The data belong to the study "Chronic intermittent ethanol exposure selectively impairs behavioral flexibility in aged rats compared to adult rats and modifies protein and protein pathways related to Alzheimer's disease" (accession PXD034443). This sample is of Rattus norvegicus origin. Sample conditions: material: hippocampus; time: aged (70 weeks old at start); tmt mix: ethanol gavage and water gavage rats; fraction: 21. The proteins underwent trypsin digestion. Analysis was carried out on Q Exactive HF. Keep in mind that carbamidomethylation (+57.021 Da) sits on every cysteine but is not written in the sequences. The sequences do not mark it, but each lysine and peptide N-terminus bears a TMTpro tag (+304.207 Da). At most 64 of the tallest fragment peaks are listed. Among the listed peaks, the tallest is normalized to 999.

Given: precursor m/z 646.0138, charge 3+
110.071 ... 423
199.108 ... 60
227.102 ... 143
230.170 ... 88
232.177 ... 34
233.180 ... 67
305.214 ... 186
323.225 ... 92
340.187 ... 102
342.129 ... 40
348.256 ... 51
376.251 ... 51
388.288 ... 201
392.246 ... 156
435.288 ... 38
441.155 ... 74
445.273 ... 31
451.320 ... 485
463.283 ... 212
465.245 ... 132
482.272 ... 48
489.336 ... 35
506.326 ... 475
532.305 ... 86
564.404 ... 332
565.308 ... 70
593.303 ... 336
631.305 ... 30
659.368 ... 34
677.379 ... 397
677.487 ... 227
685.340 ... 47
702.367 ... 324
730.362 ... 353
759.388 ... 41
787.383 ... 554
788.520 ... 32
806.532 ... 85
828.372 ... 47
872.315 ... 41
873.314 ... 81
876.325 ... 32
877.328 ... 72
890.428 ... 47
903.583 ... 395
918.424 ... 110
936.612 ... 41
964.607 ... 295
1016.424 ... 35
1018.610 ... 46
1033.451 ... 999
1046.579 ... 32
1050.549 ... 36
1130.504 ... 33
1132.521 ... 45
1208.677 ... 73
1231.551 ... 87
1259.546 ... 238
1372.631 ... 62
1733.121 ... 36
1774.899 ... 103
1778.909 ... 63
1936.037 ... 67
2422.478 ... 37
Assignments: 451.32 = y1; 564.40 = y2; 677.49 = y3; 806.53 = y4; 903.58 = y5; 1018.61 = y6; 465.25 = b1; 593.30 = b2; 730.36 = b3; 787.38 = b4; 918.42 = b5; 1033.45 = b6; 1130.50 = b7; 1259.55 = b8; 1372.63 = b9; 788.52 = y4-H2O; 1016.42 = b6-NH3; 565.31 = a2; 702.37 = a3; 759.39 = a4; 890.43 = a5; 1231.55 = a8; 1936.04 = parent; 199.11 = int PE-CO; 227.10 = int PE; 340.19 = int PEL; 342.13 = int DPE; 441.16 = int HGMD; 110.07 = Imm-H; 305.21 = whole tag
Possible sequences: {"CQHGMDPELIK": 0.99}
Mods: only the fixed ones
Formula: C71[13C]14H140N18[15N]4O24S2
Precursor error: -0.4 ppm
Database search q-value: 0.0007
Order not fixed by the main ion series: none